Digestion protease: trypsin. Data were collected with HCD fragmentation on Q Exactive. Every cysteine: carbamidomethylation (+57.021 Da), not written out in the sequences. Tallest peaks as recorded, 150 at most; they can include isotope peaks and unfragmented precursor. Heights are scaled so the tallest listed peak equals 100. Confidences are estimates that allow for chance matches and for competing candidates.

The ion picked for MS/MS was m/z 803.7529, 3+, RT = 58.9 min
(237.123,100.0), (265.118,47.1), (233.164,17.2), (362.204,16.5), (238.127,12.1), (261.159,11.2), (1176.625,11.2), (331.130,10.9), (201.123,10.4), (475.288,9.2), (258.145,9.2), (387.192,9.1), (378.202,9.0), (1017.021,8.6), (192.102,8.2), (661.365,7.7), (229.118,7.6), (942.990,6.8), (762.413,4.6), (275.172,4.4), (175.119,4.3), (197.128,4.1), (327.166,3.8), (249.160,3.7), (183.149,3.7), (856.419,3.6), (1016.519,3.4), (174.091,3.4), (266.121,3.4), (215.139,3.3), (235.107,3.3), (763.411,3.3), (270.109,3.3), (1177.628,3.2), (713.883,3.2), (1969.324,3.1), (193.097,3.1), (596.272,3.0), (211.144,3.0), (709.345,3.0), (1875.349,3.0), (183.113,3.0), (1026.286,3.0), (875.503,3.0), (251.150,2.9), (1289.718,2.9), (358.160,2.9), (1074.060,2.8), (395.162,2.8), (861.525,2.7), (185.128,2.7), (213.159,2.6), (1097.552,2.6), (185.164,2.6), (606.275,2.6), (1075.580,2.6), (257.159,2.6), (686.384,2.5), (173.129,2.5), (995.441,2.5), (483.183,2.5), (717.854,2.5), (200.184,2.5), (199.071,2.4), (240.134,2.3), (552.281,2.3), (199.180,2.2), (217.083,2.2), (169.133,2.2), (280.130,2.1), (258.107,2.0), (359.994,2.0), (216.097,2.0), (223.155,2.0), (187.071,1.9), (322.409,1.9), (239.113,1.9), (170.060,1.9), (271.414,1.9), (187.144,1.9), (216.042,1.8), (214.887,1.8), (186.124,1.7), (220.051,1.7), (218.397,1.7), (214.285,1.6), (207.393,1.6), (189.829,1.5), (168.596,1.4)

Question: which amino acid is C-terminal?
Lysine [K].

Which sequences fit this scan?
TYIFIDETHITEALTWLSQK
Probability: 0.99

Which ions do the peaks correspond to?
173.129 (int LS-CO); 183.113 (int LS-H2O); 185.128 (int AL); 187.144 (int IT-CO); 197.128 (int IT-H2O); 201.123 (int LS); 215.139 (int IT); 216.097 (int SQ); 223.155 (int HI-CO); 229.118 (int ID); 233.164 (int IF-CO); 237.123 (a2); 238.127 (a2 13C); 239.113 (int TH); 251.150 (int HI); 257.159 (y2-H2O); 258.145 (y2-NH3); 261.159 (int IF); 265.118 (b2); 266.121 (b2 13C); 275.172 (y2); 358.160 (int IDE); 362.204 (y3); 378.202 (b3); 475.288 (y4); 483.183 (int DETH); 661.365 (y5); 713.883 (y12++); 762.413 (y6); 763.411 (y6 13C); 875.503 (y7); 942.990 (y16++); 1016.519 (y17++); 1075.580 (y9); 1176.625 (y10); 1177.628 (y10 13C); 1289.718 (y11)

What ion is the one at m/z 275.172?
Identity of m/z 275.172: y2 - the last 2 residues (QK), charge 1+.